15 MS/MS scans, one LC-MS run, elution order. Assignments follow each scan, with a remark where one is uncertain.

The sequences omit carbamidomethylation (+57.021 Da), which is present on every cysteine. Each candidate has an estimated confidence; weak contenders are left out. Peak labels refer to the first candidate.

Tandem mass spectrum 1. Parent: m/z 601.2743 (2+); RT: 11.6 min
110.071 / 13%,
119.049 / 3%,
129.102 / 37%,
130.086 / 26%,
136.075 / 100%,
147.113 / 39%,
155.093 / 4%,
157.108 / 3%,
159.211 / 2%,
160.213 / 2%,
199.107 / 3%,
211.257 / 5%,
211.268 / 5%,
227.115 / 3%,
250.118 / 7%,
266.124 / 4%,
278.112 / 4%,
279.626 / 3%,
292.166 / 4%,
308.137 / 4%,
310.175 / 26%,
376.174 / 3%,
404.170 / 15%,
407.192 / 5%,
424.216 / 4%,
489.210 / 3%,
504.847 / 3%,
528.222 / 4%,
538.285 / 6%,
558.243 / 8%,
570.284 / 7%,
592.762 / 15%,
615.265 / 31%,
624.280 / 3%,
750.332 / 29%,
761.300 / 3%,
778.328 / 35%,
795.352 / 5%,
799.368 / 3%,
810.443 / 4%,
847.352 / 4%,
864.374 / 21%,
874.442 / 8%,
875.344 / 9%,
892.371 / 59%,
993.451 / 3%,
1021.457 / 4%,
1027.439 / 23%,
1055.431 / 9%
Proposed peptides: no peptide assigned

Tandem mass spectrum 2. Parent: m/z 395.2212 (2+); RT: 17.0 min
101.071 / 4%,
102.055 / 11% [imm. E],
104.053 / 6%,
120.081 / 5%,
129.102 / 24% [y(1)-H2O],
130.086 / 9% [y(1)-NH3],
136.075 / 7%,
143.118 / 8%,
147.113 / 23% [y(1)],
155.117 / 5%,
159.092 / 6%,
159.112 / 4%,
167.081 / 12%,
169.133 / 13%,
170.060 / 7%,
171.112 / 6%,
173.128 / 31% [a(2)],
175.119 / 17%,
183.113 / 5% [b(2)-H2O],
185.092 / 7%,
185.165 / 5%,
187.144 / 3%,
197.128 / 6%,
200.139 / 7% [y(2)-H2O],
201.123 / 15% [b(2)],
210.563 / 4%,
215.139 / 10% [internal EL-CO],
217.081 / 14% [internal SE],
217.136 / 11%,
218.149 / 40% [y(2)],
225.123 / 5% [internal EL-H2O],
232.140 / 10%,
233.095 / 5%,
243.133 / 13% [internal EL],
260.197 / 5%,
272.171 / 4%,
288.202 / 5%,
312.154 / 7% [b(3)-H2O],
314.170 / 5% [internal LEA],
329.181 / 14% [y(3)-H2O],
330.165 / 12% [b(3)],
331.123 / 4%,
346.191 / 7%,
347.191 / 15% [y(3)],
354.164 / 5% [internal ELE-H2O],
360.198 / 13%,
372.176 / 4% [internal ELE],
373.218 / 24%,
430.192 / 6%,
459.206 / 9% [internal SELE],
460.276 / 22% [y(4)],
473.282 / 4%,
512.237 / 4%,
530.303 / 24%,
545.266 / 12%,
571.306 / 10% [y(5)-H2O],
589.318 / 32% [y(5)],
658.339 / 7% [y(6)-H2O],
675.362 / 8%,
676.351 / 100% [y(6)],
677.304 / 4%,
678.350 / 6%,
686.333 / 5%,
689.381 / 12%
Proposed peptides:
  LSELEAK (95%)

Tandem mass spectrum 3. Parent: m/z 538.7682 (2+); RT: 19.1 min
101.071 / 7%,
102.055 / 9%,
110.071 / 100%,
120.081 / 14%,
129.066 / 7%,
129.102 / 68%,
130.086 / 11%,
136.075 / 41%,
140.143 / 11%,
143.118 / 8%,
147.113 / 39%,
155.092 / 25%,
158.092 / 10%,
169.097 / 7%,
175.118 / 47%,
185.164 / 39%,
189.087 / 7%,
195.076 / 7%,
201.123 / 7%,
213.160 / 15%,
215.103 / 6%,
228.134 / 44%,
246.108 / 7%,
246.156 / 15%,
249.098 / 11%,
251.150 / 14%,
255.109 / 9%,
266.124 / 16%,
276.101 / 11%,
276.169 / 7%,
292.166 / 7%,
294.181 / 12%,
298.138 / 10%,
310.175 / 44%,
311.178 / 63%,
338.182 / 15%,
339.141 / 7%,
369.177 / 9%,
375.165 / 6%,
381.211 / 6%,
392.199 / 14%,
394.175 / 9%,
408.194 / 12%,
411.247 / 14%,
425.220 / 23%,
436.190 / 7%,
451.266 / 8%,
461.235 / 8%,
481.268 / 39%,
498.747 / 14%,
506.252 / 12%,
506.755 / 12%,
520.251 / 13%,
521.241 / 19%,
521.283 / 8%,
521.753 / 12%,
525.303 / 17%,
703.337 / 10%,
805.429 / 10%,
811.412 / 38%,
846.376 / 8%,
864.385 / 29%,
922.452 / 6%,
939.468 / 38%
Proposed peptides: no peptide assigned

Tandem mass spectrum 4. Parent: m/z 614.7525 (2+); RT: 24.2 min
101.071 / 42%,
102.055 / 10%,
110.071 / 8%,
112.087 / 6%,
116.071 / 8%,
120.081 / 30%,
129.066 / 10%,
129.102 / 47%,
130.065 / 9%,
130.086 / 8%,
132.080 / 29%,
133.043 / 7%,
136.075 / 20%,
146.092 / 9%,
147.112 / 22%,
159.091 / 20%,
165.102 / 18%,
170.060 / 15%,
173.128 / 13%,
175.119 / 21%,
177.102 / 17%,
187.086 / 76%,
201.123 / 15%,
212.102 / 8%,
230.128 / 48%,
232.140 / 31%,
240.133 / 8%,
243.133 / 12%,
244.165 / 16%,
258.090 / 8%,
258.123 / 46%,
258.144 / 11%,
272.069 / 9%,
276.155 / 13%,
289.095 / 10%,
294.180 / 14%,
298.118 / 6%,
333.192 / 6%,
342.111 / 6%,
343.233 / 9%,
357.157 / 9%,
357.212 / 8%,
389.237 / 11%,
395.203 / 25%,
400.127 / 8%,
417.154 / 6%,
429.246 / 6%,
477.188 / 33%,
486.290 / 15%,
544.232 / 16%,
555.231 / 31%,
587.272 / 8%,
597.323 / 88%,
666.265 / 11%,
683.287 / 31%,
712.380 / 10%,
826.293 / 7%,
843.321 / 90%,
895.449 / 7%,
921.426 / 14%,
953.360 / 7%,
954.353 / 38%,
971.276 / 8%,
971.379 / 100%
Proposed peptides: no peptide assigned

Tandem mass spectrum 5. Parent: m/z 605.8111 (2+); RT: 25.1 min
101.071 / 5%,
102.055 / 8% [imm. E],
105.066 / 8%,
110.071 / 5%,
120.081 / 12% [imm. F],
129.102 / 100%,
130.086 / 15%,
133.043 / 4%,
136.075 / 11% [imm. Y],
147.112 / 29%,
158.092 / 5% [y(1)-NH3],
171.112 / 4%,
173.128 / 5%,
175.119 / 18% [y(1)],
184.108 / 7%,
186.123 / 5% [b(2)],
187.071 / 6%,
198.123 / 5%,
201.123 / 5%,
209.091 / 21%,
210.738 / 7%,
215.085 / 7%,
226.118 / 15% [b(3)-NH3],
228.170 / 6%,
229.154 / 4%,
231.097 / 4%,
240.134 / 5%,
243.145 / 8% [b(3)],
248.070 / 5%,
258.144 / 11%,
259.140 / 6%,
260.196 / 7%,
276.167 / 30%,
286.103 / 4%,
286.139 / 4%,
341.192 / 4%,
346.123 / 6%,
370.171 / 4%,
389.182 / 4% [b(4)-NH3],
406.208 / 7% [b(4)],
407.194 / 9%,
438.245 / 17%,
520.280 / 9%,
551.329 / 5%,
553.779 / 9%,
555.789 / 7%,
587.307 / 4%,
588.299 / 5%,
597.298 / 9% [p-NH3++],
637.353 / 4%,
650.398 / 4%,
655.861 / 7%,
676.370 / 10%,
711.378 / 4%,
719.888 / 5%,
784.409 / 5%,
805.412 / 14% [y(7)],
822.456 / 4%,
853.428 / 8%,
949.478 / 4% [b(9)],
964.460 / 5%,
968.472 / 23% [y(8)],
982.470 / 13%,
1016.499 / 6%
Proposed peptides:
  KGGYAPVEFSR (50%)

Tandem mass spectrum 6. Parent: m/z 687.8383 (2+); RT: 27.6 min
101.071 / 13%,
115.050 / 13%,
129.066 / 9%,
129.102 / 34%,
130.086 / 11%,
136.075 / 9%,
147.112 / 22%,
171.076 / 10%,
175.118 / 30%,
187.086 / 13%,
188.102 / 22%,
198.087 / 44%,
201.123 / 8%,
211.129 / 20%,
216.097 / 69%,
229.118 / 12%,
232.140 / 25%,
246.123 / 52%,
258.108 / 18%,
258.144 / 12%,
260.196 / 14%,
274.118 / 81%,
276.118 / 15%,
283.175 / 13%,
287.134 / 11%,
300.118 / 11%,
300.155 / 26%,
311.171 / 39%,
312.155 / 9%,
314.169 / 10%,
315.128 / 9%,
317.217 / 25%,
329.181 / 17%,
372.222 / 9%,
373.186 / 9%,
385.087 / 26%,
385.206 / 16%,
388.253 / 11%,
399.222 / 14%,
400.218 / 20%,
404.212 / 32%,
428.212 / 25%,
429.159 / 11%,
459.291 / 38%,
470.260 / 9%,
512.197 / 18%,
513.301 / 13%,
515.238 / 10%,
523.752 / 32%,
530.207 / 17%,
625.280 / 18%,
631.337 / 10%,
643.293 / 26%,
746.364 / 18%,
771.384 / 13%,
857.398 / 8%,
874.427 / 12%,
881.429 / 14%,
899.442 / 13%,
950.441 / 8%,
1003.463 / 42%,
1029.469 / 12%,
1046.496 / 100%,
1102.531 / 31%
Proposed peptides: no reliable match
Seems to contain ions of: SWVEQDQEVQK, charge 2, m/z 688.33; its peaks: y(1) (147.112) | b(2) (274.118) | b(3) (373.186) | y(5) (631.337) | y(6) (746.364) | y(7) (874.427) | y(8) (1003.463) | y(9) (1102.531)

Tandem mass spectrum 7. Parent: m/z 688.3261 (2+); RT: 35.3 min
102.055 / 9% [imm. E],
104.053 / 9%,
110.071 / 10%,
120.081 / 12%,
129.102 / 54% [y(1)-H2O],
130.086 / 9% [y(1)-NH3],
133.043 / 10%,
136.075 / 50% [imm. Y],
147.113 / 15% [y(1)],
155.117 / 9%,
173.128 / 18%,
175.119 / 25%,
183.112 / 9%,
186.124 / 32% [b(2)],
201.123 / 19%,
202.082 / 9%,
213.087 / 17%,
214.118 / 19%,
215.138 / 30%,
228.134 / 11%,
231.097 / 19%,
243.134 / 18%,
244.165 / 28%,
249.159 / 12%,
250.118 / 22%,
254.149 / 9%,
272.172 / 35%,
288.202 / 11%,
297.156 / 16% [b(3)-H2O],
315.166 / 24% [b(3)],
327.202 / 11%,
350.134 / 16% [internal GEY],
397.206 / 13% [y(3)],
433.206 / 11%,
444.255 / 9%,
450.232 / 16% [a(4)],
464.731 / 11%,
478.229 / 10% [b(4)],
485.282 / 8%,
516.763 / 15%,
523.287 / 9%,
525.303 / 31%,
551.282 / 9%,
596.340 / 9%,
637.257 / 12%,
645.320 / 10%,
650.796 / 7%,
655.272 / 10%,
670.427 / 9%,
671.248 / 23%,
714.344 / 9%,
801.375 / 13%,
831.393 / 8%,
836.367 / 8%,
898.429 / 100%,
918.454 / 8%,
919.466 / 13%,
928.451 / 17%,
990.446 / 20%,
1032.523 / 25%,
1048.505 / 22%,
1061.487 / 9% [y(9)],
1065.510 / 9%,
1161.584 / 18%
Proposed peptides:
  KGEYDDAISYSK (60%)

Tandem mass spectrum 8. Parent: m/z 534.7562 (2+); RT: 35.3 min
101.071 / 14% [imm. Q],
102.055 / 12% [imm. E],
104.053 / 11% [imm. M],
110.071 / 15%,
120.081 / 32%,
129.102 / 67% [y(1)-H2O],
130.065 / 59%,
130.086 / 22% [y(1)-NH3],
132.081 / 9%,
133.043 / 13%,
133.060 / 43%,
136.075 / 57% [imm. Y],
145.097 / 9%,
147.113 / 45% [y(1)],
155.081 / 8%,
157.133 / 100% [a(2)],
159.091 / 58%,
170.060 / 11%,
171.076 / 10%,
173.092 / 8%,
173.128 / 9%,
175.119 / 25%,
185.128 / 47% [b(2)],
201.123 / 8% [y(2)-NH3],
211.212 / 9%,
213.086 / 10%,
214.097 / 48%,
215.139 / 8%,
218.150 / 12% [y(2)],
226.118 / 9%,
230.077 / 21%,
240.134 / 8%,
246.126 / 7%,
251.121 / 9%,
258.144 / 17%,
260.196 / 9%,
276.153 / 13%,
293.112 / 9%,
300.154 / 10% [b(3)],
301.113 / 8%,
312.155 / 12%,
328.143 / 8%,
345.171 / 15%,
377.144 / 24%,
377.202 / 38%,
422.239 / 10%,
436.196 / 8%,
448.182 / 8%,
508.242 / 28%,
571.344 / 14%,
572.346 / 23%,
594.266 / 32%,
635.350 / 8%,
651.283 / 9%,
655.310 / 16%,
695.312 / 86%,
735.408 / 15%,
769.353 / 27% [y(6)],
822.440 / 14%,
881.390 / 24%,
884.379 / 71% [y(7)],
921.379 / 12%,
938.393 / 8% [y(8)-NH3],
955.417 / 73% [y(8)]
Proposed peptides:
  LADEYQMAK (80%)
Likely co-fragmented peptide: WWTGTTCR, charge 2, m/z 534.24; its peaks: y(1) (175.119) | y(3) (436.196) | y(5) (594.266) | y(6) (695.312) | y(7) (881.390)

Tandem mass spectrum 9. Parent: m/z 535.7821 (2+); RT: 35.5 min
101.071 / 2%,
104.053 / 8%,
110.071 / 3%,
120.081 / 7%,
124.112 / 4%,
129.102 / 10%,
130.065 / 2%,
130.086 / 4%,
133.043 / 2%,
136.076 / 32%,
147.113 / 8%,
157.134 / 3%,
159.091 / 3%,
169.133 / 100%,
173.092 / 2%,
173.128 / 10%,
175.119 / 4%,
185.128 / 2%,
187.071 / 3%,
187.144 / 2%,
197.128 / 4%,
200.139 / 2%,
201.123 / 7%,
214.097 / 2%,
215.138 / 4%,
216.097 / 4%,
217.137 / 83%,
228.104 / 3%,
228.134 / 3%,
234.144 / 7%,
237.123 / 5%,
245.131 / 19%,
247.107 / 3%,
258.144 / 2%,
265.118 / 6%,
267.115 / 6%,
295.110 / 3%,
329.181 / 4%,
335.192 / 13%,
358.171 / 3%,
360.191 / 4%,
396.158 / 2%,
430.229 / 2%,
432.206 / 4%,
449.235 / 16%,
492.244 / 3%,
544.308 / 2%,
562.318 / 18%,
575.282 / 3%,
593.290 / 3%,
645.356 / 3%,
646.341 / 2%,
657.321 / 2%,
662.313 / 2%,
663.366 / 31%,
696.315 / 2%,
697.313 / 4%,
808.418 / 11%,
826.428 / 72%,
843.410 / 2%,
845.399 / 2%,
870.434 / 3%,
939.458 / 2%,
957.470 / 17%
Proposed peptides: no confident match

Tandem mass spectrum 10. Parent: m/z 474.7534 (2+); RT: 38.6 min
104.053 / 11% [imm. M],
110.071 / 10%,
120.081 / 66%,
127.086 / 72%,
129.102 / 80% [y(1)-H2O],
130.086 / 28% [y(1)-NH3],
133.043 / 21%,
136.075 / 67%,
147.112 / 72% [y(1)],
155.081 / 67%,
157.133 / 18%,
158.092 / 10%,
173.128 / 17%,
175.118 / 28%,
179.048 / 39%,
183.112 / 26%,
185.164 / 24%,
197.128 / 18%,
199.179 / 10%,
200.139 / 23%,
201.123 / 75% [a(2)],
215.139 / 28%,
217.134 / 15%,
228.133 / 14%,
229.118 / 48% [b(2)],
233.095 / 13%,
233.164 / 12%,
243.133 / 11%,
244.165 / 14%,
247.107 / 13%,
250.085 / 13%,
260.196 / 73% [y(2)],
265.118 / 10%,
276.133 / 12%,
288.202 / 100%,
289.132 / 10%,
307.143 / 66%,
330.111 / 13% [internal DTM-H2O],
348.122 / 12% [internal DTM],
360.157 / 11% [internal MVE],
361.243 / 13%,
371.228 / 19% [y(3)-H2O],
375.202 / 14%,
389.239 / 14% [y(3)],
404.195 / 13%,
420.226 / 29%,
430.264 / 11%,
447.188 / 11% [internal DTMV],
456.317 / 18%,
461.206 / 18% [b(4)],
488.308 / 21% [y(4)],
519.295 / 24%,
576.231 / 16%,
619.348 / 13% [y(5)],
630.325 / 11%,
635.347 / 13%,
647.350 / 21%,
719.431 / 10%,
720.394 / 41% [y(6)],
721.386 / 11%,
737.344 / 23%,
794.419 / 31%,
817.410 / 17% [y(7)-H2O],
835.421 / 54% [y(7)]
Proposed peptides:
  IDTMVEIK (90%)

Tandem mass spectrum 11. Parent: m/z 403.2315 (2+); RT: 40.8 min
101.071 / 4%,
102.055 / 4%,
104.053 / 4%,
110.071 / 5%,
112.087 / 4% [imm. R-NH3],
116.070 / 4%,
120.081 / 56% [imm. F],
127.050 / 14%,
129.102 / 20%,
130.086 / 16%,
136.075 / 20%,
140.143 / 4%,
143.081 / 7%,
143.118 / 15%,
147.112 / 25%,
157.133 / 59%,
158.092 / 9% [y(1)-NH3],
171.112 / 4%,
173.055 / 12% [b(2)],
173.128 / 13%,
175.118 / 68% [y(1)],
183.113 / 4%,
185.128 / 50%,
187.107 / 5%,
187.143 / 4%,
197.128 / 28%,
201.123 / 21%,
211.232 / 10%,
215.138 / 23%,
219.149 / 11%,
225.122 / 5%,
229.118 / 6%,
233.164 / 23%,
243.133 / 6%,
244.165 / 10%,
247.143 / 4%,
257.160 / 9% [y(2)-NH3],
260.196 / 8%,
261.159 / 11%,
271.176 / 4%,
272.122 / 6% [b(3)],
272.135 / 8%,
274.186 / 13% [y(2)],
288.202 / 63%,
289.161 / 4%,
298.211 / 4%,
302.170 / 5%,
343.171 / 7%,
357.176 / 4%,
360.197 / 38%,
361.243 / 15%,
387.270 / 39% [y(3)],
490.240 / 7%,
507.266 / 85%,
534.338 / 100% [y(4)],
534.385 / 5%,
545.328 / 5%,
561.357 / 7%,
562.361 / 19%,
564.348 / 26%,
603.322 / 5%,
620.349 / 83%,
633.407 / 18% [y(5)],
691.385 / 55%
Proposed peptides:
  GDVFLVR (80%)

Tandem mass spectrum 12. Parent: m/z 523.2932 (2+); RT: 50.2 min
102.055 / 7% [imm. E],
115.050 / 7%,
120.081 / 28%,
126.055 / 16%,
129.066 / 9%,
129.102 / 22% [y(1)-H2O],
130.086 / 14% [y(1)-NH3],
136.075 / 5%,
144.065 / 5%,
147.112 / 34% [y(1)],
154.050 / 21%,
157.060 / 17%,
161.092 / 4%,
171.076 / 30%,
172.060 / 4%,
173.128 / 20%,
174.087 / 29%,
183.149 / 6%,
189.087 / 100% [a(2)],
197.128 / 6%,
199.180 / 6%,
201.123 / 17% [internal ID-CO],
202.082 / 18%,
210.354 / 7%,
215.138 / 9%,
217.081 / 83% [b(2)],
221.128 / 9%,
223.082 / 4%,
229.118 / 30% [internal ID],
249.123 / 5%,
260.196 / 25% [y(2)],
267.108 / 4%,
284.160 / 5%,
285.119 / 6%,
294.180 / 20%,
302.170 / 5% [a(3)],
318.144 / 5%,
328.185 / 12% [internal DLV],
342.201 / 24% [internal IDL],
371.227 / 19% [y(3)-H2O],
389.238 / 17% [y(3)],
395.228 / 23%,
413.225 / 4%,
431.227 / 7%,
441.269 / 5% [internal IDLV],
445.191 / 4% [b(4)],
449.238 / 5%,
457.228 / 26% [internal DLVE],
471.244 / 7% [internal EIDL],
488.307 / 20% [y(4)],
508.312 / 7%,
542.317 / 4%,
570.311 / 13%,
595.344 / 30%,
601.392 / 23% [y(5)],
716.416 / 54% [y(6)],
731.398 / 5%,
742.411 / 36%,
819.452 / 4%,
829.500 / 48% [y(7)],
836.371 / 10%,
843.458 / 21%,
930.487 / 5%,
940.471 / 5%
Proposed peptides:
  SEIDLVEIK (98%)

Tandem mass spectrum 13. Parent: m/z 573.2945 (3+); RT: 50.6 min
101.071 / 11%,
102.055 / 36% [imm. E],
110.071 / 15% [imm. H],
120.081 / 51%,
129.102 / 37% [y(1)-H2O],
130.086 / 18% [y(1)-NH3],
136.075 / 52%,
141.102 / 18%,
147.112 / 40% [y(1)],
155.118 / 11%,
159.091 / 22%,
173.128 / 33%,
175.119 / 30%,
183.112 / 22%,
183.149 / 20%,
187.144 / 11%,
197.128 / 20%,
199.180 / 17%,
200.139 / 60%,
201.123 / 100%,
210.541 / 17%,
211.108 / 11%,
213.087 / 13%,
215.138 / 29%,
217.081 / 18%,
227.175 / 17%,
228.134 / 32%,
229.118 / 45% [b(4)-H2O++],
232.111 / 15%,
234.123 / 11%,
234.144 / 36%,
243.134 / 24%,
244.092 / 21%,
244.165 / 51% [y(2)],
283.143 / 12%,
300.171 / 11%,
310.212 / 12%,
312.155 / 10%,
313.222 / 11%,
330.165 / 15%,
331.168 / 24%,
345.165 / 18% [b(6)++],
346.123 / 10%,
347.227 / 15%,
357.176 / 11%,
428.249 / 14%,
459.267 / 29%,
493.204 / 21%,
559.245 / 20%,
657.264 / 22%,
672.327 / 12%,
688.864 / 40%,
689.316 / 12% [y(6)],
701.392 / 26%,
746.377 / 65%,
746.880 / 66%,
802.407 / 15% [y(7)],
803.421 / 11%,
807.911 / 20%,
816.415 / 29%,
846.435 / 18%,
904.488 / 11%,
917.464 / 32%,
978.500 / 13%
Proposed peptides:
  VHTHDVRALAMNEPK (55%)
  TVQVPM(ox)MYKSDKFK (5%)
Likely co-fragmented peptide: DLTDEIVNAR, charge 2, m/z 573.29; its peaks: y(1) (175.119) | b(3) (330.165) | y(4) (459.267) | y(6) (701.392) | y(7) (816.415) | y(8) (917.464)

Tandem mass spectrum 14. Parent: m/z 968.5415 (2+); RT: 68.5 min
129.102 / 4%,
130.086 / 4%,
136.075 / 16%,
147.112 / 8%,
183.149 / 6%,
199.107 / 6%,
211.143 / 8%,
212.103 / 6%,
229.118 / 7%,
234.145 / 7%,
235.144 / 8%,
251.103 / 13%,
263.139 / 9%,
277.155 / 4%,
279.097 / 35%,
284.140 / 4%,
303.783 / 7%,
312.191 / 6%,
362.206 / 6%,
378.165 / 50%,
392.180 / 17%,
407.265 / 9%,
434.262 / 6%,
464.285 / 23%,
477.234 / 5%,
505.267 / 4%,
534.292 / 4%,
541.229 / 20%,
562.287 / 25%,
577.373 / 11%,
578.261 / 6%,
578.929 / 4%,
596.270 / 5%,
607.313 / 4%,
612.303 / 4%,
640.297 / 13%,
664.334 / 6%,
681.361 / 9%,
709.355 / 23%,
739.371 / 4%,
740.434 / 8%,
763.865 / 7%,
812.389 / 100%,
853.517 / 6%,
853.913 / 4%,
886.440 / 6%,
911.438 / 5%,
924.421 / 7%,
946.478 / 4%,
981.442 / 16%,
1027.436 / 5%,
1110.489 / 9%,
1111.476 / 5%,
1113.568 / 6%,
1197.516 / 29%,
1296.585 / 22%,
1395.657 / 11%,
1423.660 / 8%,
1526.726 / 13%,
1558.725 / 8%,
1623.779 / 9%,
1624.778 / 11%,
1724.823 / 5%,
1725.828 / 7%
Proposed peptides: unknown

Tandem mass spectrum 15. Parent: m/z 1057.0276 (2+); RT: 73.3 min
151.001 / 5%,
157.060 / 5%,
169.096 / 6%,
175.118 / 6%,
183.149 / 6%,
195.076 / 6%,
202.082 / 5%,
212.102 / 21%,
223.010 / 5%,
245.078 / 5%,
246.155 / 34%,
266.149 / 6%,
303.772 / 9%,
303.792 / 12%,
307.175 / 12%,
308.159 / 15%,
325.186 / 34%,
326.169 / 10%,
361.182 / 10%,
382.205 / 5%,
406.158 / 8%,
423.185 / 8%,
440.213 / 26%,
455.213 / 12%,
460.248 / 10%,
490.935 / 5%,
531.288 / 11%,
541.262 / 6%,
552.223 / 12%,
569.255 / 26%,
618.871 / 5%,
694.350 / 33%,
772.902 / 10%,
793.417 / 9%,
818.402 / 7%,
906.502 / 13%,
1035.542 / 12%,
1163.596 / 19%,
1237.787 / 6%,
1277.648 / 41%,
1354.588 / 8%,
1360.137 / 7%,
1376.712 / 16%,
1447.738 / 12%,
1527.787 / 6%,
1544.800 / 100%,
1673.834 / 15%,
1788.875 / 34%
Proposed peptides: unidentified

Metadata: The sample analysed here came from Actinia fragacea. Enzyme used for proteolysis: trypsin. Acquired on Q Exactive HF.